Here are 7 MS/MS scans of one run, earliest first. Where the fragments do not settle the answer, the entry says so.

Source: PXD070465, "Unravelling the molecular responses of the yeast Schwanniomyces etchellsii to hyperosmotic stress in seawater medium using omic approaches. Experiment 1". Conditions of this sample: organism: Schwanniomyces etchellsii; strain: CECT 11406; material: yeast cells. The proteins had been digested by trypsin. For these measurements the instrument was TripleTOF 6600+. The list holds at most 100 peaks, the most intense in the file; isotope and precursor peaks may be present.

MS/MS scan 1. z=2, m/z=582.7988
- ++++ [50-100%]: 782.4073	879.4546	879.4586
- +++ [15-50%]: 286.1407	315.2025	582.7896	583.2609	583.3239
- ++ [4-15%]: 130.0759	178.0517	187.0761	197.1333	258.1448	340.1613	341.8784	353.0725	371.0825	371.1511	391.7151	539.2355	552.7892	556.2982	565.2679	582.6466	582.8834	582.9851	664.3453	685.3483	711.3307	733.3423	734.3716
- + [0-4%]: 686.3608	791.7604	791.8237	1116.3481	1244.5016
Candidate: ADVPPPSADPAK (90%)
Monoisotopic mass: 1163.5823 Da
Explained intensity: 34%
Ion assignments: 879.46 -> y9, 782.41 -> y8, 286.14 -> b3, 315.20 -> y3, 685.35 -> y7, 258.14 -> a3

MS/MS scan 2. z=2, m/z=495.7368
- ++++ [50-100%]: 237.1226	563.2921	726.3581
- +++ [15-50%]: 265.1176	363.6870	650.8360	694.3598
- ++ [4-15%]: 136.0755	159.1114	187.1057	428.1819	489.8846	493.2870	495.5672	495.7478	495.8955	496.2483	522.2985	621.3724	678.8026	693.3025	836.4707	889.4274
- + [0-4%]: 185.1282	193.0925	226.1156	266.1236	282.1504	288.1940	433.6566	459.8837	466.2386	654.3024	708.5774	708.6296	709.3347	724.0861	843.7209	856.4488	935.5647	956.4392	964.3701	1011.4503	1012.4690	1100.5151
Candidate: TYYPQYR (98%)
Monoisotopic mass: 989.4607 Da
Explained intensity: 65%
Ion assignments: 563.29 -> y4, 726.36 -> y5, 237.12 -> a2, 265.12 -> b2, 363.69 -> y5^2, 136.08 -> Y immonium, 889.43 -> y6, 428.18 -> b3, 282.15 -> y4^2, 466.24 -> y3, 709.33 -> y5-NH3, 266.12 -> b2 13C

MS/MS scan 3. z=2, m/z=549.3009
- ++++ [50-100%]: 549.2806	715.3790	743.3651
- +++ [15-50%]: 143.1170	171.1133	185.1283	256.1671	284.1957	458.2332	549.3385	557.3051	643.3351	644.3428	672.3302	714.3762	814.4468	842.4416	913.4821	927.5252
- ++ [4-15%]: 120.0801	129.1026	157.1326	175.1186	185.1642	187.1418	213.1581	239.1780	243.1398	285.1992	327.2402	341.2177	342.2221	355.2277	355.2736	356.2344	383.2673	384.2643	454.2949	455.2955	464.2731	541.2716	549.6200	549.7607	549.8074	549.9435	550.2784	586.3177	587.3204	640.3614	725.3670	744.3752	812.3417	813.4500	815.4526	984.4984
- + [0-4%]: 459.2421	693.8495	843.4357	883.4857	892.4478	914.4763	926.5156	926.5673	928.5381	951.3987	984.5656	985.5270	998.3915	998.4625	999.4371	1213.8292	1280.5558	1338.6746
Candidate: IAAVADVPADR (99%)
Monoisotopic mass: 1096.5877 Da
Explained intensity: 30%
Ion assignments: 743.37 -> y7, 672.33 -> y6, 256.17 -> b3, 842.44 -> y8, 913.48 -> y9, 185.13 -> b2, 557.31 -> y5, 458.23 -> y4, 355.23 -> b4, 157.13 -> a2, 327.24 -> a4, 356.23 -> b4 13C, 984.50 -> y10, 744.38 -> y7 13C, 175.12 -> y1, 640.36 -> b7, 725.37 -> y7-H2O

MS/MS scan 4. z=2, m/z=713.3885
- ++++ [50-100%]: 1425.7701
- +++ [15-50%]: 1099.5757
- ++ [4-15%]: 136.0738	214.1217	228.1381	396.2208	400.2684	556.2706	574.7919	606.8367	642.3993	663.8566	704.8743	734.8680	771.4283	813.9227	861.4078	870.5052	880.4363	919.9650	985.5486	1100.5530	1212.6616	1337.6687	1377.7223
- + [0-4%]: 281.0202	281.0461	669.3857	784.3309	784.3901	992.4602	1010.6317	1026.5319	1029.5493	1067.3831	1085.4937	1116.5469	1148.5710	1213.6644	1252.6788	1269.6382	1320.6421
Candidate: VNINDVELEKPR (99%)
Monoisotopic mass: 1424.7623 Da
Explained intensity: 72%
Ion assignments: 1425.77 -> precursor, 1099.58 -> y9, 214.12 -> b2, 985.55 -> y8, 704.87 -> precursor-NH3^2, 771.43 -> y6, 606.84 -> y10^2, 642.40 -> y5, 400.27 -> y3, 556.27 -> b5, 663.86 -> y11^2, 870.51 -> y7, 880.44 -> b8-NH3, 1212.66 -> y10, 784.39 -> b7, 1026.53 -> b9, 1213.66 -> y10 13C

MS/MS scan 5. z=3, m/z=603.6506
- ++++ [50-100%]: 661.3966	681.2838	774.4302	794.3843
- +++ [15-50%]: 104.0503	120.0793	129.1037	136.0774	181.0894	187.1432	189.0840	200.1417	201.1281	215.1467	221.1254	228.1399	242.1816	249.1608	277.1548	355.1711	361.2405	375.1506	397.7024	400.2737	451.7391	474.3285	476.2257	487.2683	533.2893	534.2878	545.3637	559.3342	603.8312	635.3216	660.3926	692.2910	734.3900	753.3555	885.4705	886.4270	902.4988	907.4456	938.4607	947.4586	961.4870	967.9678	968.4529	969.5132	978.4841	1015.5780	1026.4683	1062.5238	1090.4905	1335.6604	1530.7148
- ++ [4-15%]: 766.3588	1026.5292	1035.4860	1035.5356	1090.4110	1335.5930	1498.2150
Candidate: AHDDLEILQNDAILTK (99%)
Monoisotopic mass: 1807.9316 Da
Explained intensity: 27%
Ion assignments: 774.43 -> y7, 681.28 -> b6, 660.39 -> y6, 1015.58 -> y9, 129.10 -> y1-H2O, 474.33 -> y4, 885.47 -> y8-NH3, 902.50 -> y8, 361.24 -> y3, 534.29 -> y14^3, 545.36 -> y5, 907.45 -> b8, 1335.59 -> b12

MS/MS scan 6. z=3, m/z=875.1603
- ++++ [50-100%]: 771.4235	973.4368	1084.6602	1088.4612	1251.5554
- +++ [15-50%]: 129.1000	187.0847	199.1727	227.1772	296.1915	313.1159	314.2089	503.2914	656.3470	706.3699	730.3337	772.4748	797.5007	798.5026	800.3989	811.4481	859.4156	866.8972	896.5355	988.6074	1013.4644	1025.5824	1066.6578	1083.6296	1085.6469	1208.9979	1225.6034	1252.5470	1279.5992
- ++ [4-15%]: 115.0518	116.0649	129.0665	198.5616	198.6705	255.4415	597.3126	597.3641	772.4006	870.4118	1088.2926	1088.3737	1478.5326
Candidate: KAGVIQSIVENSSNLPTLVGLQEVK (60%)
Ion assignments: 1083.63 -> y10, 129.10 -> y1-H2O, 503.29 -> y4, 656.35 -> y6-NH3, 797.50 -> b8, 896.54 -> b9, 1025.58 -> b10, 597.36 -> b6

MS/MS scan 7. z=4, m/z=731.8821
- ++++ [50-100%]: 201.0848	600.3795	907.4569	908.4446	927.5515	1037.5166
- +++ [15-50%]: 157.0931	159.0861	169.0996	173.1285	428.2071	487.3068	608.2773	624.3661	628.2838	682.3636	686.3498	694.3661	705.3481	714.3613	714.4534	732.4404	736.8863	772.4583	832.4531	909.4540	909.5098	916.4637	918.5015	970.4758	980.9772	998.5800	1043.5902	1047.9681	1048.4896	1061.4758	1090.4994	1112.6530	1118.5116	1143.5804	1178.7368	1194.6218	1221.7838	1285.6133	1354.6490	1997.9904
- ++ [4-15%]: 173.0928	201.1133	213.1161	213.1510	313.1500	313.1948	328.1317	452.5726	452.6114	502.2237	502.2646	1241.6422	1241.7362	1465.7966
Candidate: SLDFLGMHGNAAANTAIQNADVIIALGAR (60%)
Ion assignments: 600.38 -> y6, 927.55 -> y9, 173.13 -> a2, 487.31 -> y5, 1112.65 -> y11, 1285.61 -> b13, 918.50 -> y19-NH3^2, 998.58 -> y10, 1047.97 -> b21-H2O^2, 1048.49 -> b21-NH3^2, 1997.99 -> b20